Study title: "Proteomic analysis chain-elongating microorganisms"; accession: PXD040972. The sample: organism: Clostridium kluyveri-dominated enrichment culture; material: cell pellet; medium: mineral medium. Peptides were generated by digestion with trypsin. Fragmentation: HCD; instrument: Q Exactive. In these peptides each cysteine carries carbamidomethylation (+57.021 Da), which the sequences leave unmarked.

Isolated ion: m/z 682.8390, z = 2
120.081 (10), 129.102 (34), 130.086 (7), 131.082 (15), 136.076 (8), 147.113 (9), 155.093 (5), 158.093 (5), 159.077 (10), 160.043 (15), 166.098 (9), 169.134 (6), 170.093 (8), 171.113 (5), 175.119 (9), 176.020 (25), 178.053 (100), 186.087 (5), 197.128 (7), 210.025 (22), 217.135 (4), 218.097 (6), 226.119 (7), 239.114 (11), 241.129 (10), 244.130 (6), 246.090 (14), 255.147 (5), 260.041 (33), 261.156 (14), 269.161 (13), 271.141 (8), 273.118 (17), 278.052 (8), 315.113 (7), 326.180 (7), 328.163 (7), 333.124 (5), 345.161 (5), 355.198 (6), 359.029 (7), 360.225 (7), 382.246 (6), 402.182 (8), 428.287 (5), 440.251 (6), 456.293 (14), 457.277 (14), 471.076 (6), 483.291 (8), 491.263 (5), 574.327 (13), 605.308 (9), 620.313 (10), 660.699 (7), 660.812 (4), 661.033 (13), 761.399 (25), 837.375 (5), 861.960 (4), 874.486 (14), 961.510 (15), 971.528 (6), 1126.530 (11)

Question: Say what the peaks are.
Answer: y1 at 147.11, y2 at 261.16, y3 at 360.23, y4 at 491.26, y5 at 605.31, y7 at 761.40, y8 at 874.49, y9 at 961.51, b2 at 159.08, b3 at 273.12, y1-H2O at 129.10, y1-NH3 at 130.09, y2-NH3 at 244.13, a2 at 131.08, GVN internal at 271.14, NMS-H2O internal at 315.11, NMS internal at 333.12, VNM internal at 345.16, GVNM internal at 402.18

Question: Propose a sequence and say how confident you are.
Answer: SANMSIGVNMVNK 99%

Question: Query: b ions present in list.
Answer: b2 and b3.

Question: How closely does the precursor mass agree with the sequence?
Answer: m/z calculated: 682.8367. Resulting error: +3.4 ppm.

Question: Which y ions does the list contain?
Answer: y1, y2, y3, y4, y5, y7, y8 and y9.